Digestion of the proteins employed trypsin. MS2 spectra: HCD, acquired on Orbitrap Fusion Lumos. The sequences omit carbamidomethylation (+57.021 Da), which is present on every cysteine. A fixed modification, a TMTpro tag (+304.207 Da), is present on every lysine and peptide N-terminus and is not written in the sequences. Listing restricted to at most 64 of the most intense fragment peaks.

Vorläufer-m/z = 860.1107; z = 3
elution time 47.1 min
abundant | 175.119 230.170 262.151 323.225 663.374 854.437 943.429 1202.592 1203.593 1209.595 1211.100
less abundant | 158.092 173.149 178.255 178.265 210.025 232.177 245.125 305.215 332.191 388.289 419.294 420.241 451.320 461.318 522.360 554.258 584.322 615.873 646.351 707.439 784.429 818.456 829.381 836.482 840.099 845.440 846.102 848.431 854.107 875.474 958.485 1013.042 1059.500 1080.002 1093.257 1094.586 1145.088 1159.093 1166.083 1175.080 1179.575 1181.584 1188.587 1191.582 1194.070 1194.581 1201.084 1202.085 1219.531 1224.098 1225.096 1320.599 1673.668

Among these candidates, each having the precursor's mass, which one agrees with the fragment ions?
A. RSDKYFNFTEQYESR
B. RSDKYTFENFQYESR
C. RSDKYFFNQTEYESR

B, i.e. RSDKYTFENFQYESR.

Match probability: 0.99
Fragment annotation: 262.151 y2, 854.437 precursor-NH3 3+, 663.374 b3, 175.119 y1, 943.429 y7, 1202.592 b14 2+, 875.474 b9 2+, 854.107 precursor-H2O 3+, 958.485 y12 2+, 305.215 cleaved tag, 818.456 b8 2+, 1013.042 b11 2+, 332.191 b3 2+, 158.092 y1-NH3, 1159.093 b13 2+, 1094.586 b12 2+, 554.258 y4, 646.351 b3-NH3, 1219.531 y9, 829.381 y6, 1320.599 y10, 1059.500 y14 2+, 461.318 b1, 245.125 y2-NH3